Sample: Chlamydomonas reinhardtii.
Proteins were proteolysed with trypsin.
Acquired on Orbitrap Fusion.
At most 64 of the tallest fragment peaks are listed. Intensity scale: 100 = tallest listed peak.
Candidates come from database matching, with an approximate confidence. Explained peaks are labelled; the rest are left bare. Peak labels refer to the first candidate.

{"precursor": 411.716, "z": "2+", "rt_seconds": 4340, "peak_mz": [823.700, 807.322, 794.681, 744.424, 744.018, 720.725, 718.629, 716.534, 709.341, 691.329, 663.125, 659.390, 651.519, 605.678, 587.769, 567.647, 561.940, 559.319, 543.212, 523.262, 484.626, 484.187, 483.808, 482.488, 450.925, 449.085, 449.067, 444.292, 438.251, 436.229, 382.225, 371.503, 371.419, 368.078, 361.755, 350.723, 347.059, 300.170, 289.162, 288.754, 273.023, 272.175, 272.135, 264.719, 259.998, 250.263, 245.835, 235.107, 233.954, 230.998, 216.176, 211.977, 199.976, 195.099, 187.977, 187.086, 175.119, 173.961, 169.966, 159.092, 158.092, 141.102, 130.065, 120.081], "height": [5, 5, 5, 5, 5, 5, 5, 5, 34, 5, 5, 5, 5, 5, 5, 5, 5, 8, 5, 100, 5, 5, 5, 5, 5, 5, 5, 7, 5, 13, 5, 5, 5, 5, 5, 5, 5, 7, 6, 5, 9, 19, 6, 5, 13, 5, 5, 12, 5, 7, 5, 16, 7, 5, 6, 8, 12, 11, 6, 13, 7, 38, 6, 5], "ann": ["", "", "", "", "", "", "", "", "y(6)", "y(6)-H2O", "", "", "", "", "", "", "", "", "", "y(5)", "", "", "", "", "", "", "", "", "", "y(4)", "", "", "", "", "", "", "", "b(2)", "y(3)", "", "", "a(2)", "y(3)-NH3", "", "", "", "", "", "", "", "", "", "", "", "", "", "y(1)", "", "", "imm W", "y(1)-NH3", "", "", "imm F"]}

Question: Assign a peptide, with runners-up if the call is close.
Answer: {"IWSFGGR": "99%"}

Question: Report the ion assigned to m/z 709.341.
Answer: The signal at m/z 709.341 is annotated y(6): the last 6 residues (WSFGGR), charge 1+.

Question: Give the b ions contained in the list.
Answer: b2.

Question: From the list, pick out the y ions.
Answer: y1, y3, y4, y5 and y6.